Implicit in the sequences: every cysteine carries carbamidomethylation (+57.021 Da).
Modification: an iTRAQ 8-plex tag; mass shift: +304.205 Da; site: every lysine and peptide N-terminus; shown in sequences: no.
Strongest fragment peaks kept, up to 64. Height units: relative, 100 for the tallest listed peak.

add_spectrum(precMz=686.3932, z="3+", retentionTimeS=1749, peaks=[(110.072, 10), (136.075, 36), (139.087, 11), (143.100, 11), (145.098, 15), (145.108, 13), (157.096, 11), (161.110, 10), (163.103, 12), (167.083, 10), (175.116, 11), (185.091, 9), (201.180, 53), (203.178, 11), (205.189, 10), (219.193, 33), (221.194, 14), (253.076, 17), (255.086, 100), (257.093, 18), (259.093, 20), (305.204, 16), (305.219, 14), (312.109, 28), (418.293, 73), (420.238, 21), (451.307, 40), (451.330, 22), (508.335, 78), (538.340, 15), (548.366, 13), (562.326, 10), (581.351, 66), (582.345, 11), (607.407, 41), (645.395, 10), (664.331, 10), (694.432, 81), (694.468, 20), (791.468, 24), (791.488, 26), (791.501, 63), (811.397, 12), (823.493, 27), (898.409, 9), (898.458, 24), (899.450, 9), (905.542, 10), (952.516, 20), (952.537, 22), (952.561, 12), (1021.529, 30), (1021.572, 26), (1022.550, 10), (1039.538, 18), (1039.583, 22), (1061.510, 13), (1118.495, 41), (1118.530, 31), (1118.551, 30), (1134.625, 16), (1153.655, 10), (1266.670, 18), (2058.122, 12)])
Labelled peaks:
451.307	y1
508.335	y2
607.407	y3
791.488	y5
905.542	y6
418.293	b1
581.351	b2
694.432	b3
823.493	b4
952.537	b5
1039.538	b6
1266.670	b8
1021.529	b6-18
1134.625	b7-18
136.075	Imm-Y
Top hit: LYIEESINPSVGK (prob. 99%)
Modified residues: only the fixed ones
Chemical formula: C79[13C]14H153N21[15N]2O28
Share of listed intensity explained: 38%
Backbone bonds with an ion: 11 of 12
Protein: Btz domain-containing protein (Ahy_A07g037368, A0A445CIL1)
Location: 389-401

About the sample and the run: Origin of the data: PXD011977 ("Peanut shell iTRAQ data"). Sample origin: Arachis hypogaea. Sample conditions: run type: fraction series; material: shell; extract: high-pH reversed-phase peptide fraction; itraq channels: mixed treatment conditions. Proteins were subjected to digestion with trypsin. These spectra were measured on TripleTOF 5600.